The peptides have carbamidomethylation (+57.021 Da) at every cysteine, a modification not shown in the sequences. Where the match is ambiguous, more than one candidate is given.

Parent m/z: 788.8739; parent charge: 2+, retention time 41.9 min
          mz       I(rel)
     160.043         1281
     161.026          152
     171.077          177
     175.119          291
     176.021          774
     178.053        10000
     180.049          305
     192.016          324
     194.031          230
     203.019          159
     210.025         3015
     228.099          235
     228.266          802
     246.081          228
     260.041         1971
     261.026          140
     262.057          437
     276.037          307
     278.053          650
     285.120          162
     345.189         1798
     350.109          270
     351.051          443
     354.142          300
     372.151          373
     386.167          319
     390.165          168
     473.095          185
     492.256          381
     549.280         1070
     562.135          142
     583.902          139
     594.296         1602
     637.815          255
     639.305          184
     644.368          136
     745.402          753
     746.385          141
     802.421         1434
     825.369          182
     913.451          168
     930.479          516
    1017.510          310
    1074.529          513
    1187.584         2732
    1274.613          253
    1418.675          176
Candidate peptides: {"GTSGSP[Oxidation]GSQGPVGFP[Oxidation]GR": 0.75, "none of these": 0.25}
Measured neutral mass: 1575.733 Da
Fragment assignments: y1+ (175.12) | y3+ (345.19) | y4+ (492.26) | y5+ (549.28) | y7+ (745.40) | y8+ (802.42) | y9+ (930.48) | y10+ (1017.51) | y11+ (1074.53) | y12+ (1187.58) | y12++ (594.30) | y13+ (1274.61) | y13++ (637.82) | y15+ (1418.68) | b5+ (390.17) | y9-NH3+ (913.45) | b3-H2O+ (228.10) | b4-H2O+ (285.12) | b5-H2O+ (372.15) | internal P[Oxidation]GSQ (386.17)

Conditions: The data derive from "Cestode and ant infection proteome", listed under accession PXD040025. The sample analysed here came from Temnothorax nylanderi. Protein digestion was performed with trypsin. Tandem mass spectra were obtained on Q Exactive HF by means of HCD fragmentation.